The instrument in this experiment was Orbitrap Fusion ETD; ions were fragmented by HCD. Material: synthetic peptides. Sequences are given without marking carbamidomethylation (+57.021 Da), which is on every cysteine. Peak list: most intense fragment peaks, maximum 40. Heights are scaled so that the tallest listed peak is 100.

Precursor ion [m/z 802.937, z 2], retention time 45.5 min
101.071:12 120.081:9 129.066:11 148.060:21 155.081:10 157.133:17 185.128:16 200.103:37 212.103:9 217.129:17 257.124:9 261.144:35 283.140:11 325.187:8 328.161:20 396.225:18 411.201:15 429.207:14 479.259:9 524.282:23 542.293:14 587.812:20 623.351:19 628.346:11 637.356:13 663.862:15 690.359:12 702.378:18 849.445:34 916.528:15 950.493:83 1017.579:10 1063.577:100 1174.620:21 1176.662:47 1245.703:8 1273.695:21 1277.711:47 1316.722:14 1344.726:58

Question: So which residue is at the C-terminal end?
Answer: The residue is glutamate (E).

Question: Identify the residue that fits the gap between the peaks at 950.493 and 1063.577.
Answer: Gap 113.084: leucine or isoleucine (L/I), residue mass 113.084.

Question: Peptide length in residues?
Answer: 15 residues.

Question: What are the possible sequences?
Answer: AGAQTLLTFRDVAIE (0.99)

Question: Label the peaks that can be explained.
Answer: 148.06 (y1+), 261.14 (y2+), 702.38 (y6+), 849.45 (y7+), 950.49 (y8+), 1063.58 (y9+), 1176.66 (y10+), 1277.71 (y11+), 129.07 (b2+), 200.10 (b3+), 328.16 (b4+), 429.21 (b5+), 542.29 (b6+), 1174.62 (b11+), 587.81 (b11++), 1273.70 (b12+), 1344.73 (b13+), 411.20 (b5-H2O+), 524.28 (b6-H2O+), 628.35 (b12-H2O++), 663.86 (b13-H2O++), 101.07 (a2+), 1245.70 (a12+), 1316.72 (a13+), 157.13 (internal-AI-CO), 185.13 (internal-AI), 257.12 (internal-GAQ), 120.08 (F immonium)

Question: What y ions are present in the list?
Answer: y1, y2, y6, y7, y8, y9, y10 and y11.

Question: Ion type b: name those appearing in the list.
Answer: b2, b3, b4, b5, b6, b11, b12 and b13.

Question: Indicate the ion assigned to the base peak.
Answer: That's y9+ at m/z 1063.577, in other words the last 9 residues (LTFRDVAIE), charge 1+.

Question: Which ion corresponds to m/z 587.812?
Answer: Peak m/z 587.812 -> b11++: the first 11 residues (AGAQTLLTFRD), charge 2+.